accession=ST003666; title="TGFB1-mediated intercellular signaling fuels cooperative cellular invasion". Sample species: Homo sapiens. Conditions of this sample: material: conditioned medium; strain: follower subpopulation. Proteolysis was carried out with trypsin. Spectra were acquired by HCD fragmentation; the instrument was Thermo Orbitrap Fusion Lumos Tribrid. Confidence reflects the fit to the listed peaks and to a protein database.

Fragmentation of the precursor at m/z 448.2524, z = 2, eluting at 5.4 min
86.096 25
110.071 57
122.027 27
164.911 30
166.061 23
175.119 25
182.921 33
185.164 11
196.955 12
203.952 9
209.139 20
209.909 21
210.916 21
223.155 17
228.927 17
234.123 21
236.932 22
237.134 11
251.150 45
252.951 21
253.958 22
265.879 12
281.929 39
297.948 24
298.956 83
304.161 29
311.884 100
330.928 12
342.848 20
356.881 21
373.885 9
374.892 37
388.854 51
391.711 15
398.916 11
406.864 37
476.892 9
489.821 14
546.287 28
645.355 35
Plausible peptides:
#1 LHVIEER (prob. 0.98)
Monoisotopic mass: 894.4923 Da
Precursor error: -2.3 ppm
Matched intensity: 26%
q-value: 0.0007
From protein: Amyloid beta precursor like protein 2 (APLP2, Q06481)
Position in protein: 533-539
Measured neutral mass: 894.490 Da
Specificity: one end was not made by the enzyme
Residues whose order the peaks leave open: I4-E5
Fragment annotation: {"H immonium": 110.071, "b2": 251.150, "y5": 645.355, "y2": 304.161, "y4": 546.287, "L/I immonium": 86.096, "y1": 175.119, "a2": 223.155, "y6++": 391.711}